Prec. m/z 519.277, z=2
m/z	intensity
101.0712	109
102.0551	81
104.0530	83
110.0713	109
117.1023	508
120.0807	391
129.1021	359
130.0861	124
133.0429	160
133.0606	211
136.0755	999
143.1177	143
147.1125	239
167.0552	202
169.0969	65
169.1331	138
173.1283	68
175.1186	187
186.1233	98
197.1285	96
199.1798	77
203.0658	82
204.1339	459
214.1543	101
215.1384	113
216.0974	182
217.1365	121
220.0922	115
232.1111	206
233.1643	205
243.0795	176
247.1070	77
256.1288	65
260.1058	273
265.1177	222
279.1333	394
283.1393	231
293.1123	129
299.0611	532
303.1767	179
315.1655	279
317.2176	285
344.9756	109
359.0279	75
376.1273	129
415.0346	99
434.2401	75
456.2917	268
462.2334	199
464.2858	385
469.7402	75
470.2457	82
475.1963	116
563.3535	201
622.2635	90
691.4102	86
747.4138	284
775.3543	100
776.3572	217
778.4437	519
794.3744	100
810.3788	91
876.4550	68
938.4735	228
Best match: VC[Carbamidomethyl]SQVFIGK - 0.99
Cleavages seen: 8 of 8
Neutral mass: 1036.539 Da
Stretches of unproven order: none
Identified fragments: 101.0712 is Imm-Q; 120.0807 is Imm-F; 129.1021 is y1-H2O; 130.0861 is y1-NH3; 133.0429 is Imm-C(cam); 147.1125 is y1; 186.1233 is y2-H2O; 204.1339 is y2; 232.1111 is a2; 260.1058 is b2; 315.1655 is internal SQV; 317.2176 is y3; 376.1273 is internal C[Carbamidomethyl]SQ; 462.2334 is internal SQVF; 464.2858 is y4; 469.7402 is y8 2+; 470.2457 is y8 2+ isotope; 475.1963 is b4; 563.3535 is y5; 691.4102 is y6; 778.4437 is y7; 938.4735 is y8

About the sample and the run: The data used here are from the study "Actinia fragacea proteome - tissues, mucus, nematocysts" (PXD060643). This sample is of Actinia fragacea origin. Sample conditions: material: nematocysts; extract: SDT buffer protein extract, trypsin digest. The protease used was trypsin. Spectrometer: Q Exactive HF.